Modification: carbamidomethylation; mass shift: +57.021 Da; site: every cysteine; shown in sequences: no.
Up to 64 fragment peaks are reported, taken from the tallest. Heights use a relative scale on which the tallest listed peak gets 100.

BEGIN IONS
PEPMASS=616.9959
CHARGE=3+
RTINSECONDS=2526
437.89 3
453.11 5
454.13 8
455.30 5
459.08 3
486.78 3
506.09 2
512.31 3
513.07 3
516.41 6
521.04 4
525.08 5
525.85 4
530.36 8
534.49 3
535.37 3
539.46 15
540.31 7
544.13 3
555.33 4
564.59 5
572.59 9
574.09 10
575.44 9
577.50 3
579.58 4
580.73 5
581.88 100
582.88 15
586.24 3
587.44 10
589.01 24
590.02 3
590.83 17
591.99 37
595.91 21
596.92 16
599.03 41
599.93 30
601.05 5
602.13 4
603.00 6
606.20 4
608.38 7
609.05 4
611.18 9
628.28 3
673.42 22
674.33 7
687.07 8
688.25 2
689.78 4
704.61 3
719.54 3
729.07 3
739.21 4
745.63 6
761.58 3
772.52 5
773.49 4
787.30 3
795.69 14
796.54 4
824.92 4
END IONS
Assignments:
| m/z | ion |
|---|---|
| 572.59 | y5 |
| 673.42 | y6 |
| 772.52 | y7 |
| 587.44 | y10^2+ |
| 539.46 | b9^2+ |
| 589.01 | b10^2+ |
| 611.18 | parent-18^3+ |
| 674.33 | y6 iso1 |
Peptide candidates:
1. VTGDRFYTHVTIVGQR (prob. 99%)
Error: +0.9 ppm; Matched intensity: 17%; Cleavages seen: 4 of 15; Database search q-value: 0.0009; Observed mass: 1847.966 Da; Residues the ladder does not order: V1-F6, Y7-H9, I12-R16

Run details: The digesting enzyme was trypsin. Fragmentation mode: CID. Fragment masses are of low resolution, good to about 0.5 m/z.